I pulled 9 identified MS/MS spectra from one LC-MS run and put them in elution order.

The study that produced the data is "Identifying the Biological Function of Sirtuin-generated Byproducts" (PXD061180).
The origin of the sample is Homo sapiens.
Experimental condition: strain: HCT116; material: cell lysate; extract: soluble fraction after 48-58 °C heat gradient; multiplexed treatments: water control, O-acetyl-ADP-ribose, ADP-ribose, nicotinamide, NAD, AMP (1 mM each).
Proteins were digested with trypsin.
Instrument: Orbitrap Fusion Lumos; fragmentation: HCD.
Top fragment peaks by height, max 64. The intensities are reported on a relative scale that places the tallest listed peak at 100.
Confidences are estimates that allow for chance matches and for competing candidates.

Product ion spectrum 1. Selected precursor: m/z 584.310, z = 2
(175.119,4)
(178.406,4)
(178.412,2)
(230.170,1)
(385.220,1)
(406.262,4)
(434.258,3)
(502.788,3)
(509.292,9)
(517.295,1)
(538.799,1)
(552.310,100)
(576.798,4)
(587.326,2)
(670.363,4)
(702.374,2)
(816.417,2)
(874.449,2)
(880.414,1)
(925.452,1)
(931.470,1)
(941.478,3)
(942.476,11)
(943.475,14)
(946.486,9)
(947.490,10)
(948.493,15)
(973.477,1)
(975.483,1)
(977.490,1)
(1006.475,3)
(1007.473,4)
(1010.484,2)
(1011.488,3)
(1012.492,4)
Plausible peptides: {"[TMTpro]-EM[Oxidation]GQNLR": "fairly high, 90%"}
Mods: a TMTpro tag on the N-terminus and oxidation on M2
Assigned peaks: y1 at 175.119; y3-NH3 at 385.220; a1 at 406.262; b1 at 434.258; b2-CH4SO at 517.295; p-CH4SO^2 at 552.310; y5 at 587.326; y6-CH4SO at 670.363; b4-CH4SO at 702.374; b5-CH4SO at 816.417; b5 at 880.414; b6-H2O at 975.483

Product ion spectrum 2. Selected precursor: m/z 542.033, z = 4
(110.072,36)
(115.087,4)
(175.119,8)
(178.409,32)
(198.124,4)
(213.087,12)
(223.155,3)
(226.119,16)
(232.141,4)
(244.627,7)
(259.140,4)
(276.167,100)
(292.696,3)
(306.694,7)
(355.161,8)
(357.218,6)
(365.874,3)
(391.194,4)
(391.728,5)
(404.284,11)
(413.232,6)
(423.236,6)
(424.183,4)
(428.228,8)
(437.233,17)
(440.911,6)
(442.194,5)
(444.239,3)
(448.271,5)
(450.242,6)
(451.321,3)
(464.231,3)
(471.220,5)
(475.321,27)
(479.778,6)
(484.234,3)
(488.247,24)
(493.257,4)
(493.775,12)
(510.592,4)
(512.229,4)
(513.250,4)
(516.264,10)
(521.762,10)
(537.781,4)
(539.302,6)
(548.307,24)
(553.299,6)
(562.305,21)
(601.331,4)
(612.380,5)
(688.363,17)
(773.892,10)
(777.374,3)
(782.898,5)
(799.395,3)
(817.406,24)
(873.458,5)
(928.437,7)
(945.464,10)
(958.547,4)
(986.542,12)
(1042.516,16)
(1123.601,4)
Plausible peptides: {"[TMTpro]-VAHTC[Carbamidomethyl]LHPQESLPDTR": "high, 99%"}
Mods: a TMTpro tag on the N-terminus and carbamidomethylation on C5
Assigned peaks: imm. H at 110.072; y1 at 175.119; int. PQ-CO at 198.124; int. PD at 213.087; int. PQ at 226.119; y4^2 at 244.627; y2-NH3 at 259.140; y2 at 276.167; b3^2 at 306.694; int. PQE at 355.161; b4^2 at 357.218; y3 at 391.194; b1 at 404.284; b5-H2O^2 at 428.228; b5^2 at 437.233; int. PQES at 442.194; b9^3 at 450.242; y8-H2O^2 at 464.231; y4-NH3 at 471.220; b2 at 475.321; y4 at 488.247; b10^3 at 493.257; b6^2 at 493.775; int. HTC[Carbamidomethyl]L at 512.229; y9-NH3^2 at 513.250; y9^2 at 521.762; p-NH3^4 at 537.781; b7-H2O^2 at 553.299; b7^2 at 562.305; y5 at 601.331; b3 at 612.380; y6 at 688.363; b11-H2O^2 at 773.892; y13^2 at 777.374; b11^2 at 782.898; y7-H2O at 799.395; y7 at 817.406; b5 at 873.458; y8-NH3 at 928.437; y8 at 945.464; a6 at 958.547; b6 at 986.542; y9 at 1042.516; b7 at 1123.601

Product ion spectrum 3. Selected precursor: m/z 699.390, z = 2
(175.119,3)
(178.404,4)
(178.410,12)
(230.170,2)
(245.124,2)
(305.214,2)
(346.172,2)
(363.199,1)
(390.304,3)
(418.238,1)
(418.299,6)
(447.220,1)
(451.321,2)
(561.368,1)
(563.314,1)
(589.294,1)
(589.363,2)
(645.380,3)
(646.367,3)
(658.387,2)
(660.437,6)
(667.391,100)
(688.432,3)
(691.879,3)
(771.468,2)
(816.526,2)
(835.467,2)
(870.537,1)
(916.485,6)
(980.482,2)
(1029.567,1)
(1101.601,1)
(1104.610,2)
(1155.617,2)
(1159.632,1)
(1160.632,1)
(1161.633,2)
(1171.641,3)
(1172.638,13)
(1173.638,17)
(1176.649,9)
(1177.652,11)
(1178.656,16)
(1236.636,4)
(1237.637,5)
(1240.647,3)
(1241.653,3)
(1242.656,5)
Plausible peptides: {"[TMTpro]-IGNVM[Oxidation]VTTSR": "fairly high, 90%"}
Mods: a TMTpro tag on the N-terminus and oxidation on M5
Assigned peaks: y1 at 175.119; y2-NH3 at 245.124; cleaved tag at 305.214; y3-NH3 at 346.172; y3 at 363.199; a1 at 390.304; b1 at 418.299; y4-NH3 at 447.220; a3 at 561.368; y5 at 563.314; b3 at 589.363; a4 at 660.437; p-CH4SO^2 at 667.391; b4 at 688.432; b5-CH4SO at 771.468; b5 at 835.467; b6-CH4SO at 870.537; y9-CH4SO at 916.485; y9 at 980.482

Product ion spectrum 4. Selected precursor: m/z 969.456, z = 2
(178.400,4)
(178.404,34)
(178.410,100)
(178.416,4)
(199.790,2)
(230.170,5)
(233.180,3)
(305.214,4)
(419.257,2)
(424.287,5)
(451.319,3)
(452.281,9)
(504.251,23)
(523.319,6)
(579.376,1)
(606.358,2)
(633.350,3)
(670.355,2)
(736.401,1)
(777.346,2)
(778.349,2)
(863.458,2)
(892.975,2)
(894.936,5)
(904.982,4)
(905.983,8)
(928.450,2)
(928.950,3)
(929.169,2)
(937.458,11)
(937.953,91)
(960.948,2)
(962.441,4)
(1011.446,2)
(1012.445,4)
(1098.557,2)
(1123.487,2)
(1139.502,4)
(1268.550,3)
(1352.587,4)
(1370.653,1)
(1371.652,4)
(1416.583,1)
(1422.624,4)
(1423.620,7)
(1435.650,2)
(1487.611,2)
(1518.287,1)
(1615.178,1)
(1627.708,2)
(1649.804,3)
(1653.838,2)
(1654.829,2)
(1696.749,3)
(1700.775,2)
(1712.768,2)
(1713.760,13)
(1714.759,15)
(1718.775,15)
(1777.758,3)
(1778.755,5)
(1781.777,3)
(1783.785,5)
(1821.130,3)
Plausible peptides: {"[TMTpro]-FAM[Oxidation]EQSFSADTGGGGR": "fairly high, 90%"}
Mods: a TMTpro tag on the N-terminus and oxidation on M3
Assigned peaks: cleaved tag at 305.214; a1 at 424.287; b1 at 452.281; y6 at 504.251; b2 at 523.319; b3-CH4SO at 606.358; b3 at 670.355; y9 at 777.346; b5-CH4SO at 863.458; y11 at 1011.446; y12 at 1139.502; y13 at 1268.550; b10-CH4SO at 1370.653; y15-CH4SO at 1422.624

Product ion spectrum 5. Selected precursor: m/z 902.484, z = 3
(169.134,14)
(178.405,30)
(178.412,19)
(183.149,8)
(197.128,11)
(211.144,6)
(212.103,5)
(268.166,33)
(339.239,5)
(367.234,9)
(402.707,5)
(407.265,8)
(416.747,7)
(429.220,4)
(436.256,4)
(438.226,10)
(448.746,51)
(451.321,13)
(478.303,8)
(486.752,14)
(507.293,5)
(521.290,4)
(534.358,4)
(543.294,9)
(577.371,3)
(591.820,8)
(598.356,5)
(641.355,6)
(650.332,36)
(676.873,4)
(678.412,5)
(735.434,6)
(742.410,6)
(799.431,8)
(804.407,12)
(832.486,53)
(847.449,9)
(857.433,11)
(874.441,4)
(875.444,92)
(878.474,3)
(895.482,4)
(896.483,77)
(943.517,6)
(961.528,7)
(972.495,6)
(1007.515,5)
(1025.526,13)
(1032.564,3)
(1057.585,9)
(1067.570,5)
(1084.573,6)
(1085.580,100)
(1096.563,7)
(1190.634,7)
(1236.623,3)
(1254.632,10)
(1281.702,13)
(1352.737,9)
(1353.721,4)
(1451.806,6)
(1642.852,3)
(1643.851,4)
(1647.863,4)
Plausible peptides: {"[TMTpro]-SEEPGAPLPVAVGTAEPGGSM[Oxidation]K[TMTpro]": "high, 99%"}
Mods: a TMTpro tag on the N-terminus, oxidation on M21 and a TMTpro tag on K22
Assigned peaks: int. PV-CO at 169.134; int. PL-CO at 183.149; int. PV at 197.128; int. PL at 211.144; int. PGG at 212.103; int. PVA at 268.166; int. PVAV at 367.234; int. PLPV at 407.265; y6-CH4SO^2 at 416.747; int. PGAPL at 436.256; y6^2 at 448.746; y1 at 451.321; int. PLPVA at 478.303; b2 at 521.290; y2-CH4SO at 534.358; int. PLPVAV at 577.371; y2 at 598.356; b3 at 650.332; y4-CH4SO at 678.412; y5-CH4SO at 735.434; y4 at 742.410; y5 at 799.431; b5 at 804.407; y6-CH4SO at 832.486; a6 at 847.449; b6-H2O at 857.433; b6 at 875.444; y6-H2O at 878.474; y6 at 896.483; y7-CH4SO at 961.528; b7 at 972.495; y7-H2O at 1007.515; y7 at 1025.526; y8-CH4SO at 1032.564; a8 at 1057.585; b8-H2O at 1067.570; y20-NH3^2 at 1084.573; b8 at 1085.580; y8 at 1096.563; y10-CH4SO at 1190.634; y10-H2O at 1236.623; y10 at 1254.632; b10 at 1281.702; b11 at 1352.737; b12 at 1451.806

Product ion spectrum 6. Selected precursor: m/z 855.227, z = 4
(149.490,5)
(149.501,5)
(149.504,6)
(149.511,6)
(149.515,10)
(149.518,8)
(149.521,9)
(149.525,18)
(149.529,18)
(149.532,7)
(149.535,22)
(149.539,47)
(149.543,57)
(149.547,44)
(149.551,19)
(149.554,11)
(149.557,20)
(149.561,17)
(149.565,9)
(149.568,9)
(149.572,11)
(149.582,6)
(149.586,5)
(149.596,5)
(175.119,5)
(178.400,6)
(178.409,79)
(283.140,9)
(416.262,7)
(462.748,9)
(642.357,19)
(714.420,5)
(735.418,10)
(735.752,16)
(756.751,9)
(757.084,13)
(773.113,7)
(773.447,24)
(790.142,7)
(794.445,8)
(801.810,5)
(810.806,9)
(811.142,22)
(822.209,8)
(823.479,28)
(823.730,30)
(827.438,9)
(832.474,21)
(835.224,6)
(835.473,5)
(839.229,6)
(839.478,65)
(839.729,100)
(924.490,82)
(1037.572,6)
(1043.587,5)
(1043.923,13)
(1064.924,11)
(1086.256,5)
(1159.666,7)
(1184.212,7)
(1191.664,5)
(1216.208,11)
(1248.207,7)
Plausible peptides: {"[TMTpro]-K[TMTpro]VQQELSRPGM[Oxidation]LEM[Oxidation]LLPGQPEAVAR": "fairly high, 90%"}
Mods: a TMTpro tag on the N-terminus, a TMTpro tag on K1, oxidation on M11 and oxidation on M14
Assigned peaks: y1 at 175.119; y4 at 416.262; y9^2 at 462.748; y6 at 642.357; b14^3 at 756.751; b14^3 13C at 757.084; b15^3 at 794.445; y8 at 827.438; p-CH4SO^4 at 839.229; y9 at 924.490; y10 at 1037.572

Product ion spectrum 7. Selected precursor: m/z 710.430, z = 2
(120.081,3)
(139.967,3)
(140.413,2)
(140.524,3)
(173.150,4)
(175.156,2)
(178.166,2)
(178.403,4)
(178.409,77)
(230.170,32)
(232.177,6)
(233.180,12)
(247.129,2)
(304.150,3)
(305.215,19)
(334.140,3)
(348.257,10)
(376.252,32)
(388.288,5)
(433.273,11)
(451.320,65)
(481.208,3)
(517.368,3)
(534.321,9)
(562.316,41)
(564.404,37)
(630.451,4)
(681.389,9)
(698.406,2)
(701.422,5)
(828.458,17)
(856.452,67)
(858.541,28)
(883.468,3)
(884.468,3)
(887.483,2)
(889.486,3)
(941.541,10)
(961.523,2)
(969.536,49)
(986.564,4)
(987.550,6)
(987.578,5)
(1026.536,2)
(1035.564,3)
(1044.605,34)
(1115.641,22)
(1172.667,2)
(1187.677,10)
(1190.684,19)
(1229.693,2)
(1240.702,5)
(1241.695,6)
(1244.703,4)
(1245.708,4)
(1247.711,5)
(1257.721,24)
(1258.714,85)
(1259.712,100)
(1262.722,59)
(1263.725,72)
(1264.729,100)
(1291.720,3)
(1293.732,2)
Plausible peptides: {"[TMTpro]-AGEFFLK[TMTpro]": "fairly high, 95%"}
Mods: a TMTpro tag on the N-terminus and a TMTpro tag on K7
Assigned peaks: imm. F at 120.081; cleaved tag at 305.215; int. GEF at 334.140; a1 at 348.257; b1 at 376.252; b2 at 433.273; y1 at 451.320; int. GEFF at 481.208; a3 at 534.321; b3 at 562.316; y2 at 564.404; p-H2O^2 at 701.422; a5 at 828.458; b5 at 856.452; y4 at 858.541; a6 at 941.541; b6 at 969.536; y5 at 987.578; y6 at 1044.605

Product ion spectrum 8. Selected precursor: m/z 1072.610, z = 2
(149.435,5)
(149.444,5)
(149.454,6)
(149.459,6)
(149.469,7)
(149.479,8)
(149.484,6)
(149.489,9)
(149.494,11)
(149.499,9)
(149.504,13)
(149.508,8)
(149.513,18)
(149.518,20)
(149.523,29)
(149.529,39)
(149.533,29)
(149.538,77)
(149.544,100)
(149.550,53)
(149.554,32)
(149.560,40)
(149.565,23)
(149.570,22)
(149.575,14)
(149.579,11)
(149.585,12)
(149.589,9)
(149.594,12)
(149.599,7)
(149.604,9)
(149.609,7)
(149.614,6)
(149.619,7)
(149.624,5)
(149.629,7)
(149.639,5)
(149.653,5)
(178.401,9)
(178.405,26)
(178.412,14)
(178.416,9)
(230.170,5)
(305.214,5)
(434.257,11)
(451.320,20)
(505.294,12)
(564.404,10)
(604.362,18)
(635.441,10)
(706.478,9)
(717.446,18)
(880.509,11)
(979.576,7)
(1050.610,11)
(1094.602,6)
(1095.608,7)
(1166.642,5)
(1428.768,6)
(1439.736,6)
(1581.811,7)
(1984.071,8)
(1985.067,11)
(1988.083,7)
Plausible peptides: {"[TMTpro]-EAVLYVDSQEAALK[TMTpro]": "fairly high, 90%"}
Mods: a TMTpro tag on the N-terminus and a TMTpro tag on K14
Assigned peaks: cleaved tag at 305.214; b1 at 434.257; y1 at 451.320; b2 at 505.294; y2 at 564.404; b3 at 604.362; y3 at 635.441; y4 at 706.478; b4 at 717.446; b5 at 880.509; b6 at 979.576; y7 at 1050.610; b7 at 1094.602; b7 13C at 1095.608

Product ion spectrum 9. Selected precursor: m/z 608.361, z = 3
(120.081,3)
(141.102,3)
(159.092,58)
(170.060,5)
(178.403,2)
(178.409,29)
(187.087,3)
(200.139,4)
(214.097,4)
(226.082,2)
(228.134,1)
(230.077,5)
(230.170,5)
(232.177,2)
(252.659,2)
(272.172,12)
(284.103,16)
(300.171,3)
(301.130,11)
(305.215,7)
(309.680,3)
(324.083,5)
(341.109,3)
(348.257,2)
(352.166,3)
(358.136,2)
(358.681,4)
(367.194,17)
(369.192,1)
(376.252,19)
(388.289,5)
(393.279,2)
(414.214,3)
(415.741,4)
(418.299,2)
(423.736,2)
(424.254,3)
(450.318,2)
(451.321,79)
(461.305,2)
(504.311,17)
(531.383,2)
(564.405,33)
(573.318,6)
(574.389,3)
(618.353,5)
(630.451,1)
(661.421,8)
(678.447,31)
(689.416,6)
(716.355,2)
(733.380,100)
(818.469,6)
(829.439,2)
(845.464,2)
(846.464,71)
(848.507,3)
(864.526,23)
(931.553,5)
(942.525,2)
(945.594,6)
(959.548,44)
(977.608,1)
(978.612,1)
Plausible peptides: {"[TMTpro]-AQNDLIWNIK[TMTpro]": "high, 99%"}
Mods: a TMTpro tag on the N-terminus and a TMTpro tag on K10
Assigned peaks: imm. W at 159.092; int. NI-CO at 200.139; int. NI at 228.134; int. ND at 230.077; int. IW at 300.171; int. WN at 301.130; cleaved tag at 305.215; a1 at 348.257; int. QND at 358.136; b1 at 376.252; int. IWN at 414.214; y4-NH3^2 at 424.254; y1 at 451.321; b2 at 504.311; y2 at 564.405; b3 at 618.353; y3-NH3 at 661.421; y3 at 678.447; b4-NH3 at 716.355; b4 at 733.380; a5 at 818.469; b5-NH3 at 829.439; b5 at 846.464; y4 at 864.526; a6 at 931.553; b6-NH3 at 942.525; b6 at 959.548; y5 at 977.608; y5 13C at 978.612